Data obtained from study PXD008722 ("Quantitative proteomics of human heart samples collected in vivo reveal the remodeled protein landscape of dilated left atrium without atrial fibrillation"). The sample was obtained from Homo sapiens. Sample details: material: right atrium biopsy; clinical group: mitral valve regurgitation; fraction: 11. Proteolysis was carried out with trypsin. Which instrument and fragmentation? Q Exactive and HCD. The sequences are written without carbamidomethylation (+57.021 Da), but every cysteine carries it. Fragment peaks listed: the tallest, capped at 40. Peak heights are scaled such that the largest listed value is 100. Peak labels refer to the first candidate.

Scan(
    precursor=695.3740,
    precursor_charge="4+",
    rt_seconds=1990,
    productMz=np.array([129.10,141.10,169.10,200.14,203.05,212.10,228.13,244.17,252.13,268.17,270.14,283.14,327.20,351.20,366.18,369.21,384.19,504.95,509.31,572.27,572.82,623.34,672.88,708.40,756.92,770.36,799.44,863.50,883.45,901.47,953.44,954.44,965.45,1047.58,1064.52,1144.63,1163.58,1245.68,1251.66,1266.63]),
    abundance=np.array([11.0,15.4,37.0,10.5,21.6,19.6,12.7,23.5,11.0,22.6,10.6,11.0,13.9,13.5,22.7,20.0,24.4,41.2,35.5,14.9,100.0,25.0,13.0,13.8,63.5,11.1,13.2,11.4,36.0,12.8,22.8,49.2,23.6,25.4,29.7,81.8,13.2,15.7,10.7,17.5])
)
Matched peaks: 244.17 y2, 509.31 y5, 863.50 y8, 1047.58 y10, 1144.63 y11, 572.82 y11^2, 1245.68 y12, 623.34 y12^2, 672.88 y13^2, 708.40 y14^2, 756.92 y15^2, 504.95 y15^3, 212.10 b3, 283.14 b4, 384.19 b5, 1266.63 b14, 129.10 y1-18, 366.18 b5-18, 141.10 int(PA-28), 169.10 int(PA), 252.13 int(PAT-18), 268.17 int(PAV), 270.14 int(PAT), 369.21 int(PAVT), 572.27 int(PSSKGD)
Candidate: GGPATPSSKGDPTLPAVTPPSPKEPPAPK (confidence 90%)
Mods: none
Elemental formula: C124H200N32O40
Calculated mass: 2777.4600 Da
Explained intensity: 70%
Bonds covered: 12 of 28
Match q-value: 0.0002
Observed mass: 2777.467 Da